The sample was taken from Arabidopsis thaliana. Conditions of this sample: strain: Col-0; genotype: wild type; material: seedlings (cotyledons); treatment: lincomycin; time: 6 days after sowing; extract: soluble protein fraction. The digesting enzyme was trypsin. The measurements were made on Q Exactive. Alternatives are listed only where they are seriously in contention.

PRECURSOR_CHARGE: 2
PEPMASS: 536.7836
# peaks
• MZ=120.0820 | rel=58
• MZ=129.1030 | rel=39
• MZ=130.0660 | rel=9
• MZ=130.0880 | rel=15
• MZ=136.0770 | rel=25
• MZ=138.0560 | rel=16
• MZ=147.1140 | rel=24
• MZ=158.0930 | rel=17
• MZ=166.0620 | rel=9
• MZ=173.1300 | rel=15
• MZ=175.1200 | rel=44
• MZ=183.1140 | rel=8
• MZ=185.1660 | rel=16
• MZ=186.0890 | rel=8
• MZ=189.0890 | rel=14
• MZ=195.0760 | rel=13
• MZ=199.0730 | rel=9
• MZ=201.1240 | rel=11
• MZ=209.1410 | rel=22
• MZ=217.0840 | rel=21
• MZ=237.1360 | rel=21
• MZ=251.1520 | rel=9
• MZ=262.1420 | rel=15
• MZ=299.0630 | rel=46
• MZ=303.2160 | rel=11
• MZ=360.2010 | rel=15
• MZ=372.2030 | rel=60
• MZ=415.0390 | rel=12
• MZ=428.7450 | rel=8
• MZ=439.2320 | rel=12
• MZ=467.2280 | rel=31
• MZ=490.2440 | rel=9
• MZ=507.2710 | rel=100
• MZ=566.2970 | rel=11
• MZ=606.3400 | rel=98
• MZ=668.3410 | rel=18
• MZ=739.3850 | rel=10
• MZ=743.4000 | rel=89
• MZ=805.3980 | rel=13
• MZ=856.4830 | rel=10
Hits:
1) DTIHVFGQR	0.99
Theoretical neutral mass: 1071.5461 Da; Intensity explained: 67%; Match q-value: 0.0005; Residues the ladder does not order: D1-T2, G7-Q8
Peak identities: 120.0820 [immonium F]; 158.0930 [y_1-NH3]; 175.1200 [y_1]; 186.0890 [internal GQ]; 189.0890 [a_2]; 199.0730 [b_2-H2O]; 209.1410 [internal HV-CO]; 217.0840 [b_2]; 237.1360 [internal HV]; 251.1520 [internal IH]; 360.2010 [y_3]; 372.2030 [y_6++]; 428.7450 [y_7++]; 439.2320 [a_4]; 467.2280 [b_4]; 490.2440 [y_4-NH3]; 507.2710 [y_4]; 566.2970 [b_5]; 606.3400 [y_5]; 743.4000 [y_6]; 856.4830 [y_7]